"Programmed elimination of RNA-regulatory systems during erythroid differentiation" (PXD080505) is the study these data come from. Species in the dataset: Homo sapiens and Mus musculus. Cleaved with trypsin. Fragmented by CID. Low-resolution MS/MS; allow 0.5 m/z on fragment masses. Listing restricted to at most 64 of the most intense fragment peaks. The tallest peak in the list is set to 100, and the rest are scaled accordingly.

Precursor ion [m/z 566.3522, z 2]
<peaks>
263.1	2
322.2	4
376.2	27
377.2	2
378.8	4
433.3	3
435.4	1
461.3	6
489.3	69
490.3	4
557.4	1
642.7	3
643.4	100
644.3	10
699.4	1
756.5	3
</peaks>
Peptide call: DFLIPIGK[TMT6plex] - 99%
Modifications: a TMT 6/10/11-plex tag on K8
Molecular formula: C52[13C]4H91N10[15N]O13
Calculated mass: 1130.6902 Da
Mass error: -0.3 ppm
Explained intensity: 96%
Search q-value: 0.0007
Precursor neutral mass: 1130.690 Da
Residues whose order the peaks leave open: D1-F2, P5-I6, G7-K8
Interpreted peaks: y(2) +GK[TMT6plex] at 433.3; y(4) +PI at 643.4; y(4)^2 at 322.2; y(5)^2 +I at 378.8; b(2) +DF at 263.1; b(4) +LI at 489.3; b(6) +PI at 699.4; a(4) at 461.3; b(3) or y(1) at 376.2; b(4) iso1 at 490.3; y(4) iso1 at 644.3